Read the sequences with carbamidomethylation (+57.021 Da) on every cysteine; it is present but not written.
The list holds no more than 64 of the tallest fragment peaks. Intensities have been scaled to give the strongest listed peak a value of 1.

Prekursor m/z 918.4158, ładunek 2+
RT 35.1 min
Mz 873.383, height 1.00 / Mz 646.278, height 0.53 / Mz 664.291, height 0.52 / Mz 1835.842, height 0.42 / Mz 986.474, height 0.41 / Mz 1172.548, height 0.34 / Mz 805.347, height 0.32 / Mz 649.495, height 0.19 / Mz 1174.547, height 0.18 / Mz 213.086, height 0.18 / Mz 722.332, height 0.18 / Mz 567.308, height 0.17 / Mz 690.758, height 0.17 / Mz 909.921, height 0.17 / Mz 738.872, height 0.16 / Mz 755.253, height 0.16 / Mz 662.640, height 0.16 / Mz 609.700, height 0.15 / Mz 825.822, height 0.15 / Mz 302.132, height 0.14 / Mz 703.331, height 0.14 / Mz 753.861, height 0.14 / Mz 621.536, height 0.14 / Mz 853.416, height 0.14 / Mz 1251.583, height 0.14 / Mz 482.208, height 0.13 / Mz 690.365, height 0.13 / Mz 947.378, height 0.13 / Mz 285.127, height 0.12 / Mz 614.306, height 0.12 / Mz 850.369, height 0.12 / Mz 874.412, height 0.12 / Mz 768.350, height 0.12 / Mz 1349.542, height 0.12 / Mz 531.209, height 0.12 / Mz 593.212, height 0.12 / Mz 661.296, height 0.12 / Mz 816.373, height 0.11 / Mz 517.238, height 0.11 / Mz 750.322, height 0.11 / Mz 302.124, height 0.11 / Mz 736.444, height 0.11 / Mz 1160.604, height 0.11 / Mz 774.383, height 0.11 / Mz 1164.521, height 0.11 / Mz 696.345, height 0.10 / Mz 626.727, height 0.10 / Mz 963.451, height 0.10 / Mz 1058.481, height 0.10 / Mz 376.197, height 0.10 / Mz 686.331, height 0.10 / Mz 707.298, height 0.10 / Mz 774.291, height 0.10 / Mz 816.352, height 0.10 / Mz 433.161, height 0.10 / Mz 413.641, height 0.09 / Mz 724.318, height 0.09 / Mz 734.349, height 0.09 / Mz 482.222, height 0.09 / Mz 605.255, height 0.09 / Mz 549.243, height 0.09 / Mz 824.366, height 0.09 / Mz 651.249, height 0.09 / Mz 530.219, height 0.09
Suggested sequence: ETAYQAWLGYYNSNR [firm]
Modifications: none
Mass error: -5.7 ppm
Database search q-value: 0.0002
Observed mass: 1834.817 Da
Order taken from the database: E1-A3, Q5-A6, Y10-N12, S13-R15
Annotation:
Mz 873.383, height 1.00, ann y7 / Mz 646.278, height 0.53, ann b6-18 / Mz 664.291, height 0.52, ann b6 / Mz 1835.842, height 0.42, ann parent / Mz 986.474, height 0.41, ann y8 / Mz 1172.548, height 0.34, ann y9 / Mz 805.347, height 0.32, ann ? / Mz 649.495, height 0.19, ann ? / Mz 1174.547, height 0.18, ann ? / Mz 213.086, height 0.18, ann b2-18 / Mz 722.332, height 0.18, ann ? / Mz 567.308, height 0.17, ann ? / Mz 690.758, height 0.17, ann ? / Mz 909.921, height 0.17, ann parent-17^2 / Mz 738.872, height 0.16, ann ? / Mz 755.253, height 0.16, ann ? / Mz 662.640, height 0.16, ann ? / Mz 609.700, height 0.15, ann ? / Mz 825.822, height 0.15, ann ? / Mz 302.132, height 0.14, ann b3 / Mz 703.331, height 0.14, ann ? / Mz 753.861, height 0.14, ann ? / Mz 621.536, height 0.14, ann ? / Mz 853.416, height 0.14, ann ? / Mz 1251.583, height 0.14, ann ? / Mz 482.208, height 0.13, ann ? / Mz 690.365, height 0.13, ann ? / Mz 947.378, height 0.13, ann ? / Mz 285.127, height 0.12, ann ? / Mz 614.306, height 0.12, ann ? / Mz 850.369, height 0.12, ann b7 / Mz 874.412, height 0.12, ann ? / Mz 768.350, height 0.12, ann ? / Mz 1349.542, height 0.12, ann ? / Mz 531.209, height 0.12, ann ? / Mz 593.212, height 0.12, ann ? / Mz 661.296, height 0.12, ann ? / Mz 816.373, height 0.11, ann y6 / Mz 517.238, height 0.11, ann ? / Mz 750.322, height 0.11, ann ? / Mz 302.124, height 0.11, ann ? / Mz 736.444, height 0.11, ann ? / Mz 1160.604, height 0.11, ann ? / Mz 774.383, height 0.11, ann ? / Mz 1164.521, height 0.11, ann ? / Mz 696.345, height 0.10, ann ? / Mz 626.727, height 0.10, ann ? / Mz 963.451, height 0.10, ann b8 / Mz 1058.481, height 0.10, ann ? / Mz 376.197, height 0.10, ann y3 / Mz 686.331, height 0.10, ann y11^2 / Mz 707.298, height 0.10, ann ? / Mz 774.291, height 0.10, ann ? / Mz 816.352, height 0.10, ann ? / Mz 433.161, height 0.10, ann ? / Mz 413.641, height 0.09, ann ? / Mz 724.318, height 0.09, ann ? / Mz 734.349, height 0.09, ann ? / Mz 482.222, height 0.09, ann ? / Mz 605.255, height 0.09, ann ? / Mz 549.243, height 0.09, ann int(YQAW) / Mz 824.366, height 0.09, ann ? / Mz 651.249, height 0.09, ann ? / Mz 530.219, height 0.09, ann ?

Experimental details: The sample was sourced from Nicotiana benthamiana. The sample: material: leaf; treatment: TurboID-EYFP-p14 (bait); extract: streptavidin enrichment of biotinylated proteins; dose: 200 µM biotin; time: 40 h post-infiltration plus 6 h biotin; method: timsTOF Pro 2, DDA. The peptides come from proteins digested with trypsin.